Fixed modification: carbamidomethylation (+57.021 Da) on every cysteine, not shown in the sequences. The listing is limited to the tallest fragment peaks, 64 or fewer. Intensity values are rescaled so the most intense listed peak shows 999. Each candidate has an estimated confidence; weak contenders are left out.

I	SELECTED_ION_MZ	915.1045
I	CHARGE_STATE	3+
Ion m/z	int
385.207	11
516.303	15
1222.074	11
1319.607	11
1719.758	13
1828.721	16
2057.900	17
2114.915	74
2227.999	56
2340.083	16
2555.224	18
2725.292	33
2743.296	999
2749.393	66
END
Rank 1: STLTLLGNSHPSESPLGTHEFCSSGK
Certainty: possible
Peak assignments: [(2743.296, "precursor"), (2114.915, "y20"), (2227.999, "y21"), (2555.224, "y24"), (2057.900, "y19"), (516.303, "b5"), (1719.758, "y16"), (1319.607, "y12"), (385.207, "b4-H2O")]

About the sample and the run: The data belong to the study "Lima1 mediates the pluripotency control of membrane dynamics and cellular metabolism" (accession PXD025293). Source organism: Mus musculus. Sample conditions: treatment: proximity-dependent biotinylation of Lima1 interactors; extract: anti-biotin antibody enrichment of biotinylated peptides. Digestion enzyme: trypsin. Which instrument? timsTOF Pro. Fragment peaks have been charge-reduced to 1+ wherever their charge could be determined.